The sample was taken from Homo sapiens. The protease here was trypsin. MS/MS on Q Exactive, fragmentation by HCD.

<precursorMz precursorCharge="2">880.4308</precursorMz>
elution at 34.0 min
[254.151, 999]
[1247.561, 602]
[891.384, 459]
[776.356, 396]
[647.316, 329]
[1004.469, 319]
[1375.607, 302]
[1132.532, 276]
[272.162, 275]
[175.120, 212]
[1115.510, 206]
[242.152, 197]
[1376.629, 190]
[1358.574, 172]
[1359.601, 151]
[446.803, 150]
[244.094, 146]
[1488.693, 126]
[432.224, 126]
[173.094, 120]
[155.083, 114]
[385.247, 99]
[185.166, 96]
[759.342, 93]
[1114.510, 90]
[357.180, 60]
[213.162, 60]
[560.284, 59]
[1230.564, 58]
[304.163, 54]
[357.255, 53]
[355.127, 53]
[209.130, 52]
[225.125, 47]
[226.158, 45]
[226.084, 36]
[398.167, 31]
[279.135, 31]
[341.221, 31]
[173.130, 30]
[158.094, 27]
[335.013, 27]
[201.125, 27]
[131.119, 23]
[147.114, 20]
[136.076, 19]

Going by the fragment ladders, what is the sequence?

A neutral mass of 1758.847 Da follows from the precursor at m/z 880.4308 with charge 2+.

Take water plus a proton (19.018) as the start and read the y series from the C-terminus:
y1 175.120: +156.102 = R
y2 304.163: +129.043 = E
y3 432.224: +128.061 = Q
y4 560.284: +128.060 = Q
y5 647.316: +87.032 = S
y6 776.356: +129.040 = E
y7 891.384: +115.028 = D
y8 1004.469: +113.085 = L/I
y9 1132.532: +128.063 = Q
y10 1247.561: +115.029 = perhaps D
y11 1375.607: +128.046 = Q
y12 1488.693: +113.086 = L/I
From the last y ion up to MH+: 271.16 = a gap, not read here

b fragments, read from the N-terminus, starting with one proton (1.007):
b2 173.094: +172.087 = a gap that may be A + T (this step gives no order)
b3 272.162: +99.068 = V
b4 385.247: +113.085 = L/I

Reading, N- to C-terminus: <172.087>VLQ<115.029>QLDESQQER (unresolved stretches are given as masses). I and L are not distinguished.

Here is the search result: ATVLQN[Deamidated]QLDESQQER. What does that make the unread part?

Gap 172.087 -> AT (172.085)
Gap 115.029 -> N[Deamidated] (115.027)
The whole peptide comes to 1758.838 Da, against 1758.847 measured.

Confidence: high, 99%
Annotation:
155.083: b2-H2O
158.094: y1-NH3
173.094: b2
173.130: int. TV-CO
175.120: y1
185.166: int. VL-CO
201.125: int. TV
213.162: int. VL
242.152: int. LQ
244.094: int. QN[Deamidated]
254.151: b3-H2O
272.162: b3
304.163: y2
341.221: int. VLQ
357.180: int. LQN[Deamidated]
385.247: b4
432.224: y3
560.284: y4
647.316: y5
759.342: y6-NH3
776.356: y6
891.384: y7
1004.469: y8
1114.510: y9-H2O
1115.510: y9-NH3
1132.532: y9
1247.561: y10
1358.574: y11-NH3
1375.607: y11
1488.693: y12